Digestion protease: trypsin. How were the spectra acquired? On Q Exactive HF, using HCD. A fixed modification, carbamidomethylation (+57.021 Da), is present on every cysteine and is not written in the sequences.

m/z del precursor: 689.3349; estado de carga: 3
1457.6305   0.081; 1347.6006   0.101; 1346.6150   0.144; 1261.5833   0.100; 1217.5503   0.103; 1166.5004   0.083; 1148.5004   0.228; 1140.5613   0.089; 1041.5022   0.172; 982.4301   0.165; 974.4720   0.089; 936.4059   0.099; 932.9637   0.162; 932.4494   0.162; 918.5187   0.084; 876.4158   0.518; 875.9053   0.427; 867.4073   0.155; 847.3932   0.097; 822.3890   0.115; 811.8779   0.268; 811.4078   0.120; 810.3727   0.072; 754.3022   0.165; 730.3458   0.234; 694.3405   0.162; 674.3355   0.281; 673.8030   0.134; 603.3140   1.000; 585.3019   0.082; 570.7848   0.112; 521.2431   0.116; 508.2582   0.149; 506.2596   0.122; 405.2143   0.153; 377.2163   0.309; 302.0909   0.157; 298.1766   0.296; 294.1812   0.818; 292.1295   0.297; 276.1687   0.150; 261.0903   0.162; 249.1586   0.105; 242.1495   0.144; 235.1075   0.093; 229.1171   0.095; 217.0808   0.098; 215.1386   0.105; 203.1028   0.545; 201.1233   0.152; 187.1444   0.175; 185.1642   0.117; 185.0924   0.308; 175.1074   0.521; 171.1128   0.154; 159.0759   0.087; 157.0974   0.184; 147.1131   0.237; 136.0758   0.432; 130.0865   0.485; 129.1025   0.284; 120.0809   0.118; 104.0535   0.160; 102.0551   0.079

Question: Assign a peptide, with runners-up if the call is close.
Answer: TTIGAYIEDQYHAPPDFK, near certain, 99%

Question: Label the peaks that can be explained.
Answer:
603.31 y5+
294.18 y2+
203.10 b2+
175.11 a2+
130.09 y1-NH3+
136.08 immonium Y
875.91 y15++
185.09 b2-H2O+
292.13 int(QY)
298.18 b3-H2O+
129.10 y1-H2O+
811.88 y13++
147.11 y1+
730.35 y12++
187.14 int(TI-CO)
932.45 y16++
171.11 int(IG)
405.21 int(IGAY)
276.17 y2-H2O+
242.15 int(IGA)
673.80 y11++
506.26 y4+
811.41 y7+
120.08 immonium F
215.14 int(TI)
1217.55 y10+
847.39 y14++
235.11 int(AY)
974.47 y8+
585.30 y5-H2O+
102.06 immonium E